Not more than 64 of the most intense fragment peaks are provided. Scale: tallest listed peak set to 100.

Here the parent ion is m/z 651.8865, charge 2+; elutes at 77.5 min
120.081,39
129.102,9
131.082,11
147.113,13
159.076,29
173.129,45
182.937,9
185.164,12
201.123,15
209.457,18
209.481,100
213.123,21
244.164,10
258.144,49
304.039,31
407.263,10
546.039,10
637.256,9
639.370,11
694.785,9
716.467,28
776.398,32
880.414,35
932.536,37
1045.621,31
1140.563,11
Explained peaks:
ion	m/z
y1	147.113
y3	407.263
y6	716.467
y8	932.536
y9	1045.621
b2	159.076
b3	258.144
y1-H2O	129.102
a2	131.082
imm. F	120.081
Rank 1: SAVLSEPVLFLK - high
PTMs: none; Chemical formula: C62H103N13O17; Calculated mass: 1301.7595 Da; Error: -0.8 ppm; Intensity explained: 40%; Neutral mass: 1301.758 Da

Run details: For digestion, trypsin was used. Spectra were acquired on Q Exactive HF.